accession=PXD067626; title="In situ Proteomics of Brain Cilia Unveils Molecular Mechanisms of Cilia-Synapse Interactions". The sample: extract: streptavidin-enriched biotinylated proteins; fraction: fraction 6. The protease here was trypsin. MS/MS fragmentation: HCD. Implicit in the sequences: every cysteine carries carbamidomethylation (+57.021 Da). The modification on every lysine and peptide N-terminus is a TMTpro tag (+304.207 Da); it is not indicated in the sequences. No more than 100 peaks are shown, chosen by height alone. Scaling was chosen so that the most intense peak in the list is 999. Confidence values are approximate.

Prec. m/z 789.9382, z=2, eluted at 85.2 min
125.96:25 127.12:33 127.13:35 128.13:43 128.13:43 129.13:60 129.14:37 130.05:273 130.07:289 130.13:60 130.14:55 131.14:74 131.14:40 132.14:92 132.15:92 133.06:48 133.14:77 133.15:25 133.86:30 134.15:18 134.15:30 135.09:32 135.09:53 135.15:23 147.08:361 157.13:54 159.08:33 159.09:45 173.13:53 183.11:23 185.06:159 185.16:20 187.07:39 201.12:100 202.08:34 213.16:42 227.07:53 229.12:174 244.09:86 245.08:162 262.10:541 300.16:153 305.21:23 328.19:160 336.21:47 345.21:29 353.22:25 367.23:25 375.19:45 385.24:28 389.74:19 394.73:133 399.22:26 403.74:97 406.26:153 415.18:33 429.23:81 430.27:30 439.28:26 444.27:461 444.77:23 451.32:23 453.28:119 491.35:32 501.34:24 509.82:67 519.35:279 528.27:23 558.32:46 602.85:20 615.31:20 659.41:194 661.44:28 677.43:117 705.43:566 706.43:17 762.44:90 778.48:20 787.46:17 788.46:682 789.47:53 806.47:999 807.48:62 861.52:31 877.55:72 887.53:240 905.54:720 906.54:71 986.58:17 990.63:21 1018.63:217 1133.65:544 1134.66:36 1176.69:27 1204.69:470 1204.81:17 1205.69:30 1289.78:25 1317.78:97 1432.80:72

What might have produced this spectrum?
1. TLWTVLDAIDQ	99%

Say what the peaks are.
127.12 tag reporter | 127.13 tag reporter | 128.13 tag reporter | 128.13 tag reporter | 129.13 tag reporter | 129.14 tag reporter | 130.13 tag reporter | 130.14 tag reporter | 131.14 tag reporter | 131.14 tag reporter | 132.14 tag reporter | 132.15 tag reporter | 133.14 tag reporter | 133.15 tag reporter | 134.15 tag reporter | 134.15 tag reporter | 135.15 tag reporter | 147.08 y1 | 159.08 DA-CO internal | 159.09 immonium W | 173.13 TV-CO internal | 183.11 TV-H2O internal | 185.16 VL-CO internal | 187.07 DA internal | 201.12 TV internal | 213.16 VL internal | 229.12 LD internal | 244.09 y2-H2O | 245.08 y2-NH3 | 262.10 y2 | 300.16 LDA internal | 305.21 tag ion | 328.19 VLD internal | 375.19 y3 | 399.22 VLDA internal | 406.26 b1 | 415.18 DAID internal | 429.23 TVLD internal | 491.35 a2 | 501.34 b2-H2O | 519.35 b2 | 677.43 a3 | 705.43 b3 | 706.43 b3 iso1 | 778.48 a4 | 806.47 b4 | 807.48 b4 iso1 | 877.55 a5 | 887.53 b5-H2O | 905.54 b5 | 906.54 b5 iso1 | 990.63 a6 | 1018.63 b6 | 1133.65 b7 | 1134.66 b7 iso1 | 1176.69 a8 | 1204.69 b8 | 1205.69 b8 iso1 | 1289.78 a9 | 1317.78 b9 | 1432.80 b10

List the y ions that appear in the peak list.
y1, y2 and y3.

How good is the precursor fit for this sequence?
m/z calculated: 789.9386. Resulting error: -0.5 ppm.